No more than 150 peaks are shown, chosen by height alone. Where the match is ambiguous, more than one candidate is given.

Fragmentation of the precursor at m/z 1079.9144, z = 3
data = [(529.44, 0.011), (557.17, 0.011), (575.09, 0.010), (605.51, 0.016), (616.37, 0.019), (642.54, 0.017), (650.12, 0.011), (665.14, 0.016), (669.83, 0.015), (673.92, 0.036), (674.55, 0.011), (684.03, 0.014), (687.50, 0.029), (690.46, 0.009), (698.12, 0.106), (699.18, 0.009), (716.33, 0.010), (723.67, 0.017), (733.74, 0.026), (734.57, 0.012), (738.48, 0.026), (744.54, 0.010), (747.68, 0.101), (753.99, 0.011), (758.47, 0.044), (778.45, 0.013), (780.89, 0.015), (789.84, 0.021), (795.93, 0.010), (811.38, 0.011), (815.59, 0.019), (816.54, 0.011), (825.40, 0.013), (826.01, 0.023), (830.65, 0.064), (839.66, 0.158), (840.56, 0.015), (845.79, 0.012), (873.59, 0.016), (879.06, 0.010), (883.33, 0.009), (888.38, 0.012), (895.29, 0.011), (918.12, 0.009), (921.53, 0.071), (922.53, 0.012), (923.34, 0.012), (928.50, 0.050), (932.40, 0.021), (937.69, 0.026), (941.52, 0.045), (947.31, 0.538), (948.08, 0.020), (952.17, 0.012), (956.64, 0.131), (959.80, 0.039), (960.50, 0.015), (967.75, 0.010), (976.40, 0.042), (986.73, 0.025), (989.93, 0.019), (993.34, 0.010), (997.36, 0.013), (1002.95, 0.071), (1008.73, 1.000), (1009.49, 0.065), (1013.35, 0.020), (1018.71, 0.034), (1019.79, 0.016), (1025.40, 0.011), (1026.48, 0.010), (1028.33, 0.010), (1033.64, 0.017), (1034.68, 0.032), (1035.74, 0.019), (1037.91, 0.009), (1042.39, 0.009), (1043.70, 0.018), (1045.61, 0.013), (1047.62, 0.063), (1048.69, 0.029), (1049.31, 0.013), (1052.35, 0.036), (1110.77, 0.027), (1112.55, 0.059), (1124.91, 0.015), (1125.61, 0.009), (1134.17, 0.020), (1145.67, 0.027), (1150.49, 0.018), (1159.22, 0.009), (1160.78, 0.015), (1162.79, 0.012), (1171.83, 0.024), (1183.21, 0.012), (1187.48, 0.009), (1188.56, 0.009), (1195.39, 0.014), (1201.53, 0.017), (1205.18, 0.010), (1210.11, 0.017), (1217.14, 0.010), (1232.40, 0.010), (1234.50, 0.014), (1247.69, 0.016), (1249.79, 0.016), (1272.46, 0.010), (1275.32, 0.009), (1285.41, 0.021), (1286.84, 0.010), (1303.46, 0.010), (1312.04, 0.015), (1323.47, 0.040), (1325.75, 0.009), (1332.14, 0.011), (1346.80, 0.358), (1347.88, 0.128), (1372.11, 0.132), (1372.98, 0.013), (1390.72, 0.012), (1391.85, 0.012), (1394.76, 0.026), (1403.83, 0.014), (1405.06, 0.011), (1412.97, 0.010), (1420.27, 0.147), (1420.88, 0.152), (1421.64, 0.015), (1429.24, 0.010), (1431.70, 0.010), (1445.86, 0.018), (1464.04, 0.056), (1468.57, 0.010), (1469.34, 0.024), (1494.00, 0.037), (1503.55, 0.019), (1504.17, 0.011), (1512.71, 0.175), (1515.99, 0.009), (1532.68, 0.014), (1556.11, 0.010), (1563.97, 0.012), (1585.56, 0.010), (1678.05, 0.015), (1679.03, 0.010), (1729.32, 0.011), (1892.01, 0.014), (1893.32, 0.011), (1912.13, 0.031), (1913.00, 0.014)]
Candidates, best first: {"TLPSPPPEEAH(cam)LPLAGQVPSQLYAASLLQR": 0.80, "something else": 0.20}
Neutral mass: 3236.721 Da
Annotation: 673.92 -> y12++ | 687.50 -> y6 | 758.47 -> y7 | 921.53 -> y8 | 922.53 -> y8 13C | 937.69 -> b18-H2O++ | 956.64 -> y18++ | 976.40 -> y27+++ | 1008.73 -> y28+++ | 1013.35 -> y19++ | 1034.68 -> y9 | 1035.74 -> y9 13C | 1323.47 -> y24++ | 1346.80 -> y12 | 1347.88 -> y12 13C | 1372.11 -> y25++ | 1420.27 -> y26++ | 1464.04 -> y27++ | 1512.71 -> y28++ | 1912.13 -> y18 | 1913.00 -> y18 13C

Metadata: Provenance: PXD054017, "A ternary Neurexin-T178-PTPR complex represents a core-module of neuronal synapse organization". The study covers Mus musculus and Rattus norvegicus. Conditions of this sample: material: brain membrane fraction; treatment: affinity purification with anti-RTN4R; method: Orbitrap Elite, CID top10. The protein sample was treated with trypsin for digestion. Low-resolution MS/MS; allow 0.5 m/z on fragment masses.